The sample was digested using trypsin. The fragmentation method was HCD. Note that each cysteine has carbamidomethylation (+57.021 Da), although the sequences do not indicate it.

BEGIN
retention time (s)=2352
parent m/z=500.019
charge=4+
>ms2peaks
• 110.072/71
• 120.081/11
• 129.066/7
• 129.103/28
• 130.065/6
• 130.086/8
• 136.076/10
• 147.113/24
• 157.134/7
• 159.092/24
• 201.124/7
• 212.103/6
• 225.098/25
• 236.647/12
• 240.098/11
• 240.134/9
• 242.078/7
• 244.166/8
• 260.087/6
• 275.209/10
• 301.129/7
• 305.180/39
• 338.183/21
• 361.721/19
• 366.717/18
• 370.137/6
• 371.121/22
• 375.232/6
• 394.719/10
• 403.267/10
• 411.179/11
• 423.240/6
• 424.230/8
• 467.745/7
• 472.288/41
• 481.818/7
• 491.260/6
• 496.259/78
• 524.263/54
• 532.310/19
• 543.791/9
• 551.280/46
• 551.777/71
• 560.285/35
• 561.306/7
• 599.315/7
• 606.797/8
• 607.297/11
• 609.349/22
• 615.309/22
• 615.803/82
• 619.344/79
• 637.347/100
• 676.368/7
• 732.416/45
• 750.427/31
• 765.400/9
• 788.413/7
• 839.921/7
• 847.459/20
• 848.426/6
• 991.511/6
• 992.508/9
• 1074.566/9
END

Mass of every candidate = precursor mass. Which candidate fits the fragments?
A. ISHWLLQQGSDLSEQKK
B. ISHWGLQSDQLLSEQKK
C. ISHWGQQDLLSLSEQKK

(A)
Counting the matched b and y ions gives 17 for A, 10 for B and 10 for C.

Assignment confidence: 0.99
Peaks accounted for:
b5	637.347
y11-NH3 2+	615.803
y5	619.344
y9 2+	496.259
y10-NH3 2+	551.777
imm H	110.072
b4	524.263
y10-H2O 2+	551.280
y10 2+	560.285
b6	750.427
y1-H2O	129.103
SH internal	225.098
y1	147.113
imm W	159.092
a5	609.349
y11-H2O 2+	615.309
b3	338.183
y7	847.459
y4	532.310
y6 2+	366.717
SHW internal	411.179
y3	403.267
y2	275.209
y1-NH3	130.086
y7 2+	424.230
b2	201.124
y8 2+	467.745
GSD-H2O internal	242.078
y9	991.511
GSD internal	260.087